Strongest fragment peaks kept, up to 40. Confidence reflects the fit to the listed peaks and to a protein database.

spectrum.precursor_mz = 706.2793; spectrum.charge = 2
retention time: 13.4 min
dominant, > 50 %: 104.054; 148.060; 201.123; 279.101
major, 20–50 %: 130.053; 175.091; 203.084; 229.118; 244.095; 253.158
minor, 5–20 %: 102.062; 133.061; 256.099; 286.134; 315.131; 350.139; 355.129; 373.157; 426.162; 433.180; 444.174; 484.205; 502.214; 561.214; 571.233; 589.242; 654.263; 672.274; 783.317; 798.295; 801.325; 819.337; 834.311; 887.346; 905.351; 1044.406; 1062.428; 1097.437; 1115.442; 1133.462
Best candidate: DIGSESTEDQAME
Confidence: confident, 99%
Mods: none | Elemental formula: C54H86N14O28S | Calculated monoisotopic mass: 1410.5457 Da | Precursor error: -1.1 ppm | Bonds covered: 7 of 12 | Precursor neutral mass: 1410.544 Da
Fragment annotation: M immonium at 104.05, y1 at 148.06, internal-AM-CO at 175.09, a2 at 201.12, internal-AM at 203.08, b2 at 229.12, internal-DQ at 244.10, y2 at 279.10, internal-DQA at 315.13, y3 at 350.14, internal-EDQA at 444.17, b5-H2O at 484.21, b5 at 502.21, b6-H2O at 571.23, b6 at 589.24, b8-H2O at 801.33, b8 at 819.34, b10-H2O at 1044.41, b10 at 1062.43, b11-H2O at 1115.44, b11 at 1133.46

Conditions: Proteins were cut into peptides with trypsin.